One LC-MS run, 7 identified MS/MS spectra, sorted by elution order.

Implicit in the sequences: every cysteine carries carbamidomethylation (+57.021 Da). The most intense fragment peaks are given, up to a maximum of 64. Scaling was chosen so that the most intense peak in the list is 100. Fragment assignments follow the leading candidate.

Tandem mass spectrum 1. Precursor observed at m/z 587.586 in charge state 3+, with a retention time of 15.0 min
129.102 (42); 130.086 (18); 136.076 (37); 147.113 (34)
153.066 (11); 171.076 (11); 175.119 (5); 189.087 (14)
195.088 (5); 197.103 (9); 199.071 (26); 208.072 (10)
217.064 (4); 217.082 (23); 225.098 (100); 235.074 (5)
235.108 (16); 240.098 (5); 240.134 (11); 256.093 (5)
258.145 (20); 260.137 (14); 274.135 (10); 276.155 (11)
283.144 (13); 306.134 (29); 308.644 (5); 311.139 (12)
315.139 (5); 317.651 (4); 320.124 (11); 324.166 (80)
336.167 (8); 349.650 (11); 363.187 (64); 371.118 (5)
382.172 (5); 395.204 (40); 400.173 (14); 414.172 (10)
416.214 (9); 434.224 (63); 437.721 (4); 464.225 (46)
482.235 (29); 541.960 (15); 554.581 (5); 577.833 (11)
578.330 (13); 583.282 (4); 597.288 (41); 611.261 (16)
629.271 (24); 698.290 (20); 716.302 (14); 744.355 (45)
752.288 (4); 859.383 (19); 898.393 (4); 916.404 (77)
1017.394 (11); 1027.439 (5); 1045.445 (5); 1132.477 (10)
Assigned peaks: 225.098 (b_2), 324.166 (b_3), 916.404 (y_8), 363.187 (y_3), 434.224 (y_4), 464.225 (b_5-H2O), 744.355 (y_6), 129.102 (y_1-H2O), 597.288 (y_5), 395.204 (b_4), 136.076 (immonium Y), 147.113 (y_1), 306.134 (b_6-H2O++), 482.235 (b_5), 199.071 (int(SE-H2O)), 629.271 (b_6), 217.082 (int(SE)), 258.145 (y_2-H2O), 698.290 (b_7-H2O), 859.383 (y_7), 130.086 (y_1-NH3), 611.261 (b_6-H2O), 235.108 (int(YA)), 716.302 (b_7), 189.087 (int(SE-CO)), 283.144 (int(FY-CO)), 311.139 (int(FY)), 1017.394 (b_10), 349.650 (b_7-H2O++), 320.124 (int(GDF)), 276.155 (y_2), 1132.477 (y_10), 414.172 (b_8-H2O++), 197.103 (a_2), 416.214 (y_4-H2O), 315.139 (b_6++), 235.074 (int(SM[+15.9949])), 1045.445 (y_9), 1027.439 (y_9-H2O), 898.393 (y_8-H2O), 217.064 (int(SM[+15.9949]-H2O))
Match: SHVASM[+15.9949]SEGDFYASEK (0.99)
Precursor neutral mass: 1759.736 Da

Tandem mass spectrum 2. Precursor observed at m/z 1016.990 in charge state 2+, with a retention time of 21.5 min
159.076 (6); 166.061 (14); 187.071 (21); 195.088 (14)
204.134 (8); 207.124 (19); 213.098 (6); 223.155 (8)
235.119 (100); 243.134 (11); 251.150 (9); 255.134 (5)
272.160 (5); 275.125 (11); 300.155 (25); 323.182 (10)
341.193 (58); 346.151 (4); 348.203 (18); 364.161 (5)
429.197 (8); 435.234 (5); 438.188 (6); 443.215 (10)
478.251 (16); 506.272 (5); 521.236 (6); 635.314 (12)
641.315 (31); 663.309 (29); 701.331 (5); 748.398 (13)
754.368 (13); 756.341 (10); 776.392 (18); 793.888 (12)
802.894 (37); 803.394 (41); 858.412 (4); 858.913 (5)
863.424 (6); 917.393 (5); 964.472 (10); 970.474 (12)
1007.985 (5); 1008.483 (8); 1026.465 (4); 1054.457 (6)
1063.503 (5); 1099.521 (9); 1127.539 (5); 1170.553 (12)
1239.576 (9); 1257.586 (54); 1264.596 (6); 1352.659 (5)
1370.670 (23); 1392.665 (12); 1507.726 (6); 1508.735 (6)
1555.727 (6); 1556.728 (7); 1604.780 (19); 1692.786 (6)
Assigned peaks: 235.119 (int(PH)), 341.193 (y_3), 1257.586 (y_11), 803.394 (y_14++ isotope), 802.894 (y_14++), 641.315 (y_5), 663.309 (b_6), 300.155 (b_3), 1370.670 (y_12), 187.071 (b_2), 1604.780 (y_14), 207.124 (int(PH-CO)), 348.203 (int(PHI)), 776.392 (b_7), 478.251 (y_4), 195.088 (int(HG)), 748.398 (a_7), 754.368 (y_13++), 1392.665 (b_13), 635.314 (a_6), 1170.553 (y_10), 793.888 (y_14-H2O++), 970.474 (y_8), 275.125 (int(HH)), 243.134 (int(LE)), 323.182 (y_3-H2O), 756.341 (y_6), 1239.576 (y_11-H2O), 1099.521 (y_9), 251.150 (int(HI)), 204.134 (y_2), 429.197 (b_4), 1008.483 (p-NH3++), 223.155 (int(HI-CO)), 1556.728 (b_14 isotope), 1508.735 (y_13 isotope), 159.076 (a_2), 1692.786 (b_15), 438.188 (int(YHH)), 1555.727 (b_14), 1507.726 (y_13), 863.424 (b_8), 1063.503 (b_10), 272.160 (a_3), 858.913 (y_15-H2O++ isotope), 1007.985 (p-H2O++), 435.234 (int(PHIS)), 506.272 (int(PHISA)), 364.161 (int(EPH)), 1352.659 (y_12-H2O), 346.151 (int(EPH-H2O)), 858.412 (y_15-H2O++)
Match: DALEPHISAETLDYHHGK (0.99)
Precursor neutral mass: 2031.965 Da

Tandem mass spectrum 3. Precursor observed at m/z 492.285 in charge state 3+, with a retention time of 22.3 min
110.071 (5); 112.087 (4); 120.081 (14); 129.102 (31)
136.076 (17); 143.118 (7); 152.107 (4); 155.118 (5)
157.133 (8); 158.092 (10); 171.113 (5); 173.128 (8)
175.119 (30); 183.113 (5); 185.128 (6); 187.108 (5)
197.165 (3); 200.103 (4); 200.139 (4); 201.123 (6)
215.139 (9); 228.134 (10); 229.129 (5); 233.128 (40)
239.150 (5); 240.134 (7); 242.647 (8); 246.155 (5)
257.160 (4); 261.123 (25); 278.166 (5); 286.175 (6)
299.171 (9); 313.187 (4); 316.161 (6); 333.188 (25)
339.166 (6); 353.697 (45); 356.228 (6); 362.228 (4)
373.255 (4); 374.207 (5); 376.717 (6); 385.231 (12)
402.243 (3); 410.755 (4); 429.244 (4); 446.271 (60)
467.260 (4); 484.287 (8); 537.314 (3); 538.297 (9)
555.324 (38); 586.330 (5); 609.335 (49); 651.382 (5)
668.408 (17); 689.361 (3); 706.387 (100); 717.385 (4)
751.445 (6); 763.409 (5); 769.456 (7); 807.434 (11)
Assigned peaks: 706.387 (y_6), 446.271 (y_4), 609.335 (y_5), 353.697 (y_6++), 233.128 (int(PY-CO)), 555.324 (b_5), 175.119 (y_1), 333.188 (y_3), 261.123 (int(PY)), 136.076 (immonium Y), 668.408 (b_6), 120.081 (b_2-H2O++), 385.231 (b_7++), 807.434 (y_7), 228.134 (int(QV)), 158.092 (y_1-NH3), 215.139 (int(LT)), 299.171 (int(VQA)), 538.297 (b_5-NH3), 157.133 (int(AL-CO)), 242.647 (b_4++), 484.287 (b_4), 173.128 (int(LS-CO)), 240.134 (b_2-NH3), 769.456 (b_7), 185.128 (int(AL)), 201.123 (int(LS)), 376.717 (b_7-NH3++), 286.175 (int(ALT)), 751.445 (b_7-H2O), 316.161 (y_3-NH3), 356.228 (b_3), 246.155 (y_2), 278.166 (b_5++), 183.113 (int(LS-H2O)), 651.382 (b_6-NH3), 239.150 (b_2-H2O), 374.207 (int(PYL)), 229.129 (y_2-NH3), 257.160 (b_2), 200.103 (int(QA)), 112.087 (immonium R-NH3), 313.187 (int(QAL)), 467.260 (b_4-NH3), 200.139 (int(QV-CO)), 429.244 (y_4-NH3), 537.314 (b_5-H2O), 689.361 (y_6-NH3)
Match: KQVQALTPYLSAR (0.99)
Precursor neutral mass: 1473.833 Da

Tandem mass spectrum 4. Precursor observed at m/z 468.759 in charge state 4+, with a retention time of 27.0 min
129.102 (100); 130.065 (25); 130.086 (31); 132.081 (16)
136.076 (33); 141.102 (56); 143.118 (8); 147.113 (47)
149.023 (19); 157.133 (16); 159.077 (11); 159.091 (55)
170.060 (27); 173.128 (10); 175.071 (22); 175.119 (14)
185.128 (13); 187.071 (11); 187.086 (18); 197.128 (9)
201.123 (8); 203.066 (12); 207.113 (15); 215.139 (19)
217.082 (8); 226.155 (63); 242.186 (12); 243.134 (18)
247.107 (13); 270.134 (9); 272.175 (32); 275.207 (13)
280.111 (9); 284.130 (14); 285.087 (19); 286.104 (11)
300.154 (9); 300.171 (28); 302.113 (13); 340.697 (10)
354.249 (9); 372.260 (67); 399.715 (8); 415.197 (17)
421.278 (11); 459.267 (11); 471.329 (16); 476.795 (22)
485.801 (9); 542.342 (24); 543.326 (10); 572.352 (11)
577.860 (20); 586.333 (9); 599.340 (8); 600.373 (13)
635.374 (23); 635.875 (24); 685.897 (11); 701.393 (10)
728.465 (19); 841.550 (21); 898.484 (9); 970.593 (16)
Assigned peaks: 129.102 (y_1-H2O), 372.260 (y_3), 159.091 (immonium W), 147.113 (y_1), 272.175 (a_2), 130.086 (y_1-NH3), 300.171 (b_2), 542.342 (y_9++), 635.875 (y_11++ isotope), 635.374 (y_11++), 476.795 (y_8-H2O++), 841.550 (y_7), 577.860 (y_10++), 728.465 (y_6), 415.197 (b_3), 970.593 (y_8), 471.329 (y_4), 600.373 (y_5), 275.207 (y_2), 421.278 (y_7++), 685.897 (y_12++), 485.801 (y_8++), 354.249 (y_3-H2O), 300.154 (int(DAL))
Match: IWDSTDALELKEVPKK (0.99)
Precursor neutral mass: 1871.007 Da

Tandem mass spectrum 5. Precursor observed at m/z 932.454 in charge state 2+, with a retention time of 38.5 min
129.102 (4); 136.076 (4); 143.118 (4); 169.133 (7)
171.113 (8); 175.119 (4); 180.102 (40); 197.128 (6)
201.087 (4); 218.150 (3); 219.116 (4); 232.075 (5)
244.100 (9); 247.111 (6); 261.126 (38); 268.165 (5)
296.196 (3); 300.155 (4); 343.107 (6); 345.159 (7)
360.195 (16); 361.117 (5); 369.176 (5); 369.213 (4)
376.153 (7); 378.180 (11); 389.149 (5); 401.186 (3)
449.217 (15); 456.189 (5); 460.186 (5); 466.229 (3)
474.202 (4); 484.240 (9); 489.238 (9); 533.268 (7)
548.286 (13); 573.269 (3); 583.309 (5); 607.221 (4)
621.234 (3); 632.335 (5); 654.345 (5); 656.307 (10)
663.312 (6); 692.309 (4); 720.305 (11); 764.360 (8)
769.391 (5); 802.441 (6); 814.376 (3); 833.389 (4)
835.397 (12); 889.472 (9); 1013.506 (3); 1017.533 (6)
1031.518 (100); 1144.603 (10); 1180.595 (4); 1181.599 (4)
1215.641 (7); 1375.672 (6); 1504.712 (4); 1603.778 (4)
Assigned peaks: 1031.518 (y_10), 261.126 (b_2), 360.195 (b_3), 449.217 (y_4), 548.286 (y_5), 835.397 (y_8), 720.305 (b_6), 378.180 (y_3), 1144.603 (y_11), 656.307 (b_6-CH4SO), 484.240 (int(PVATD)), 489.238 (b_4), 764.360 (y_7), 376.153 (int(M[+15.9949]VE)), 345.159 (int(CAI)), 1215.641 (y_12), 247.111 (int(M[+15.9949]V)), 1375.672 (y_13), 197.128 (b_2-CH4SO), 343.107 (int(ECA-H2O)), 663.312 (y_6), 232.075 (int(CA)), 769.391 (b_7-CH4SO), 389.149 (int(VEC)), 361.117 (int(ECA)), 583.309 (int(PVATDV)), 460.186 (int(VECA)), 268.165 (int(PVA)), 1504.712 (y_14), 219.116 (int(M[+15.9949]V-CO)), 474.202 (int(ECAI)), 129.102 (y_1-H2O), 833.389 (b_7), 1603.778 (y_15), 692.309 (a_6), 369.213 (int(PVAT)), 1013.506 (y_10-H2O), 296.196 (b_3-CH4SO), 218.150 (y_2)
Match: LM[+15.9949]VECAIPVATDVACAK (0.99)
Precursor neutral mass: 1862.893 Da
Further peaks fit a co-eluting peptide: VAEAEEEVKQIQEQYQSGLVTAGER, 3+, precursor 931.13. Ions: 171.113 (b_2), 175.119 (y_1), 300.155 (b_3), 533.268 (y_5), 632.335 (y_6), 802.441 (y_8), 889.472 (y_9), 1017.533 (y_10), 1180.595 (y_11)

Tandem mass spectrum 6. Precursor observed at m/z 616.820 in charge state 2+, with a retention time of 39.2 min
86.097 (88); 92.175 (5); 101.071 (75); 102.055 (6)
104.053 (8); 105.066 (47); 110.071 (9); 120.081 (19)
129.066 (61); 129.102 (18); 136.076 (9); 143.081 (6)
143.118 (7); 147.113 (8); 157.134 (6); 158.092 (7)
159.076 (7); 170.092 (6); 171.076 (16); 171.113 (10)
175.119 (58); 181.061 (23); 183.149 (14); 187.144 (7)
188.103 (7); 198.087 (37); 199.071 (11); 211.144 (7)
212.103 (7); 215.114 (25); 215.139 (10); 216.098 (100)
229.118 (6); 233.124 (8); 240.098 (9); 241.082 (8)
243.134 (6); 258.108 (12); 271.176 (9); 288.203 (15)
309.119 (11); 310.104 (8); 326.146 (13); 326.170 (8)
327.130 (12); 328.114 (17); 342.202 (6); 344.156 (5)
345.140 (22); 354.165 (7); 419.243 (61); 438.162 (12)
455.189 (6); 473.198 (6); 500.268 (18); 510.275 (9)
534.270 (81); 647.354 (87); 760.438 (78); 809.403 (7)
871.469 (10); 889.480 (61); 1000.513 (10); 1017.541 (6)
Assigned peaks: 216.098 (b_3), 86.097 (immonium L/I), 647.354 (y_5), 534.270 (y_4), 760.438 (y_6), 101.071 (a_2), 889.480 (y_7), 129.066 (b_2), 419.243 (y_3), 175.119 (y_1), 198.087 (b_3-H2O), 345.140 (int(SQE)), 500.268 (y_8-H2O++), 288.203 (y_2), 326.146 (b_4-H2O), 327.130 (b_4-NH3), 258.108 (int(QE)), 1000.513 (y_8-NH3), 871.469 (y_7-H2O), 215.139 (int(EL-CO)), 240.098 (int(QE-H2O)), 271.176 (y_2-NH3), 104.053 (immonium M), 188.103 (a_3), 159.076 (int(AS)), 158.092 (y_1-NH3), 473.198 (b_5), 102.055 (immonium E), 229.118 (int(ID)), 342.202 (int(LID)), 1017.541 (y_8), 243.134 (int(EL)), 455.189 (b_5-H2O), 344.156 (b_4)
Match: GASQELIDMIR (0.99)
Precursor neutral mass: 1231.625 Da

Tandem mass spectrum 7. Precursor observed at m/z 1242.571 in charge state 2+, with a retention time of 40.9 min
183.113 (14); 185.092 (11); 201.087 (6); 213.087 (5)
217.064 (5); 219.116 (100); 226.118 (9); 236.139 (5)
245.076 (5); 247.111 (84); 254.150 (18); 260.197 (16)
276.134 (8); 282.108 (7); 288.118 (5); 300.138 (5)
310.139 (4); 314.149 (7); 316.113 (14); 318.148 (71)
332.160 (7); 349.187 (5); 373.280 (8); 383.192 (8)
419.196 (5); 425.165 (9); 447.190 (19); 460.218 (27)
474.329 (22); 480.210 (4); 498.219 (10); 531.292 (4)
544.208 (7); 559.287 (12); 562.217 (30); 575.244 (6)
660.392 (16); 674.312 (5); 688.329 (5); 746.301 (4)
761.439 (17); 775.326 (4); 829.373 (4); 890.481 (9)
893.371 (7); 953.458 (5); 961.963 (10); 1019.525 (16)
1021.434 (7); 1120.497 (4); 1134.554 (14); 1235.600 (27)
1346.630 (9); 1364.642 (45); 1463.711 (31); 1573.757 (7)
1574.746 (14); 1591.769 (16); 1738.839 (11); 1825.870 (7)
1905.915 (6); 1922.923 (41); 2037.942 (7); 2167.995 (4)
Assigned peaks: 219.116 (a_2), 247.111 (b_2), 318.148 (b_3), 1364.642 (y_12), 1922.923 (y_17), 1463.711 (y_13), 562.217 (b_5), 460.218 (int(PSFQ)), 1235.600 (y_11), 474.329 (y_4), 447.190 (b_4), 254.150 (b_3-CH4SO), 761.439 (y_7), 1019.525 (y_9), 260.197 (y_2), 660.392 (y_6), 1591.769 (y_14), 1574.746 (y_14-NH3), 183.113 (b_2-CH4SO), 1134.554 (y_10), 316.113 (int(AED)), 559.287 (int(PSFQV)), 1738.839 (y_15), 185.092 (int(PS)), 961.963 (y_17++), 498.219 (b_5-CH4SO), 1346.630 (y_12-H2O), 890.481 (y_8), 383.192 (b_4-CH4SO), 373.280 (y_3), 276.134 (int(FQ)), 314.149 (int(PSF-H2O)), 893.371 (b_8), 1021.434 (b_9), 2037.942 (y_18), 1573.757 (y_14-H2O), 1825.870 (y_16), 332.160 (int(PSF)), 544.208 (b_5-H2O), 201.087 (int(AE)), 245.076 (int(ED)), 419.196 (a_4), 213.087 (int(DP)), 674.312 (y_12-NH3++), 300.138 (b_3-H2O), 953.458 (y_17-NH3++), 288.118 (int(ETG)), 688.329 (int(PSFQVE)), 1120.497 (b_10), 829.373 (b_8-CH4SO), 746.301 (b_7)
Match: M[+15.9949]VAEDPSFQVETDEETGETILK (0.99)
Precursor neutral mass: 2483.127 Da

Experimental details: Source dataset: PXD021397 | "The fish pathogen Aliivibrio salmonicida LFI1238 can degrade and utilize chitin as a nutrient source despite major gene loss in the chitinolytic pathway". Origin (species): Aliivibrio salmonicida LFI1238. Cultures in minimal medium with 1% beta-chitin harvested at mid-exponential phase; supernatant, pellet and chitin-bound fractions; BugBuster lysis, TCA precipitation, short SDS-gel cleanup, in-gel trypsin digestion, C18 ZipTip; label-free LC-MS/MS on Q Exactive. The sample: strain: LFI1238; medium: minimal medium with 1% beta-chitin as sole carbon source; time: mid-exponential phase. Peptides were generated by digestion with trypsin. Spectra were acquired by HCD fragmentation; the instrument was Q Exactive.